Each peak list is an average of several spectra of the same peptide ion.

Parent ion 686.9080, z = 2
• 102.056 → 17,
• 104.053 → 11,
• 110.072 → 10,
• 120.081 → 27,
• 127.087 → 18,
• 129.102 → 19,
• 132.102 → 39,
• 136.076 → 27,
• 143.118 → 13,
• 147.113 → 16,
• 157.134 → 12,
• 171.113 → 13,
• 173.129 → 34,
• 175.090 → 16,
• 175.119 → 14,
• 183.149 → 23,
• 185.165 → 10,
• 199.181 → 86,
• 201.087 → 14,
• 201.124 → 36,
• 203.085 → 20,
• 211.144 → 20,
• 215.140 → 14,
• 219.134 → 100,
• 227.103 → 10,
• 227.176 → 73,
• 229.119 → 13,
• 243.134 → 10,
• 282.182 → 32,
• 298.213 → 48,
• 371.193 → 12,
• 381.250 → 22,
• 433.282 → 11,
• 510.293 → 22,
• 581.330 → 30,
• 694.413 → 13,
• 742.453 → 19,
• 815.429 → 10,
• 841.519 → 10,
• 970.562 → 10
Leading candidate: LIAYPIAVEALSL
Estimated confidence: 99%
Monoisotopic mass: 1371.8014 Da
Matched intensity: 71%
Bond coverage: 7 of 12
Protein's organism: Escherichia coli
Order not shown by the fragments: Y4-A7, A10-L11
Peak annotations: E immonium (102.056) | y1 (132.102) | Y immonium (136.076) | internal AV-CO (143.118) | internal AV (171.113) | internal PI-CO (183.149) | a2 (199.181) | internal EA (201.087) | y2-H2O (201.124) | internal PI (211.144) | y2 (219.134) | b2 (227.176) | internal VE (229.119) | internal PIA (282.182) | b3 (298.213) | internal AVEA (371.193) | internal PIAV (381.250) | internal PIAVE (510.293) | internal PIAVEA (581.330) | b7 (742.453) | b8 (841.519) | b9 (970.562)

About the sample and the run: Biological source: Escherichia coli. Peptides were fragmented with HCD.